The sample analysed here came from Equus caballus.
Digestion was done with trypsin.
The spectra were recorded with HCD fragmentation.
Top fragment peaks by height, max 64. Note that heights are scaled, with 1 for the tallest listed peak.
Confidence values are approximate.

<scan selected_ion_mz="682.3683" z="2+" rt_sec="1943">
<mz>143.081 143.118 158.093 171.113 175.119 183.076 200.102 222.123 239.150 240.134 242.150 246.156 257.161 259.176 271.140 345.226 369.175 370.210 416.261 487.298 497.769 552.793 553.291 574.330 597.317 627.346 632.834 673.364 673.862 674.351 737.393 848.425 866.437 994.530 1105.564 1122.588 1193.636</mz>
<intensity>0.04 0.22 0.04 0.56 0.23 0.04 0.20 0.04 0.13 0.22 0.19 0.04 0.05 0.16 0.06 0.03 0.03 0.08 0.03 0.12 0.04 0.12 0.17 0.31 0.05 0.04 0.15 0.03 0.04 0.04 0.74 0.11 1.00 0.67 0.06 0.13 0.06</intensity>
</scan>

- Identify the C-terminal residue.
  Arginine (R).

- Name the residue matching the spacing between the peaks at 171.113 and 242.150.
  Here the gap is 71.037, a match for alanine (A) with its residue mass of 71.037.

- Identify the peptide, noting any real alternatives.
  VAAQKEYSAAVAR - firm, 99%

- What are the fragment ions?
  866.437 y8 | 737.393 y7 | 994.530 y9 | 171.113 b2 | 574.330 y6 | 175.119 y1 | 143.118 a2 | 200.102 internal-AQ | 242.150 b3 | 553.291 y10-17^2 | 632.834 y12^2 | 1122.588 y10 | 552.793 y10-18^2 | 487.298 y5 | 848.425 y8-18 | 370.210 b4 | 271.140 internal-AAQ | 1193.636 y11 | 1105.564 y10-17 | 597.317 y11^2 | 257.161 internal-QK | 627.346 b6 | 497.769 y9^2 | 246.156 y2 | 673.862 prec-17^2 | 158.093 y1-17 | 143.081 internal-AA | 416.261 y4 | 673.364 prec-18^2 | 345.226 y3

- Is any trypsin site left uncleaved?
  1 in total, after K5.

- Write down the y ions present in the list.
  y1, y2, y3, y4, y5, y6, y7, y8, y9, y10, y11 and y12.

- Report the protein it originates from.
  Inter-alpha-trypsin inhibitor heavy chain 4 (ITIH4, A0A3Q2H3F6), residues 175 to 187.

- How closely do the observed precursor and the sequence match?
  theoretical_mz=682.3701; error=-2.6 ppm.